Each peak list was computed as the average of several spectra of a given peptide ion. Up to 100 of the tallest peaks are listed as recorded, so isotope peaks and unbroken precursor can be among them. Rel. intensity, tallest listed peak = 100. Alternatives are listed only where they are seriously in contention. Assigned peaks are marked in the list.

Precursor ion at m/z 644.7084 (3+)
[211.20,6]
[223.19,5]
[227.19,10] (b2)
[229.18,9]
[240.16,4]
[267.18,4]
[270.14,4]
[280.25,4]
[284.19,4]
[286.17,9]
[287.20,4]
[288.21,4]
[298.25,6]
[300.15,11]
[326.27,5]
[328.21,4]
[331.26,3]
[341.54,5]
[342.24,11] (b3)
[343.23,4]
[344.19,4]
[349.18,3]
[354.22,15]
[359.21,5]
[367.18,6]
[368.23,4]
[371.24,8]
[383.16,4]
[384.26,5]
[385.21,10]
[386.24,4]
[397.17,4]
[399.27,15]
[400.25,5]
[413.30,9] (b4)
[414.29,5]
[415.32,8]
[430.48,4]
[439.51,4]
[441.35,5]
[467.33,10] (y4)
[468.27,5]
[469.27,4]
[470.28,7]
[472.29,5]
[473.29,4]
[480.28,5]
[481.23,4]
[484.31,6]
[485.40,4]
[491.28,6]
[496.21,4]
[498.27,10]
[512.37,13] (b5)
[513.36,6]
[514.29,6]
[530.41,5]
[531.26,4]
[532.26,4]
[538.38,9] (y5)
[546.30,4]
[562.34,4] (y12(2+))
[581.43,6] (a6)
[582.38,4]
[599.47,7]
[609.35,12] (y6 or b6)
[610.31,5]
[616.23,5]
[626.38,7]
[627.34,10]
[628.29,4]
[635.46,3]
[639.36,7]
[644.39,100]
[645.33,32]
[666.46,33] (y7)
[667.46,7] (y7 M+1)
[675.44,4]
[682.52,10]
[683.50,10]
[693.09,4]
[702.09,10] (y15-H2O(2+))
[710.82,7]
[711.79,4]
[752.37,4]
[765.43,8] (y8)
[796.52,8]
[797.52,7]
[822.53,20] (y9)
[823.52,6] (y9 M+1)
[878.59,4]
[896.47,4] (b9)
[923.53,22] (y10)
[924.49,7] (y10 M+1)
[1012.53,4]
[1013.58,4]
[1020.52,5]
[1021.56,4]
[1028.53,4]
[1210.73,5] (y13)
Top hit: LLDAVPLSSLTGVGAAL(+6.02)SNK
Estimated confidence: very strong
Elemental formula: C79[13C]6H148N22O28; Share of listed intensity explained: 27%; Source protein: ATP-dependent DNA helicase RecG (recG, P24230); Position in protein: 5-24; Species: Escherichia coli

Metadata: Sampled organism(s): Escherichia coli. Peptides were fragmented with HCD. Low-resolution MS/MS; allow 0.5 m/z on fragment masses.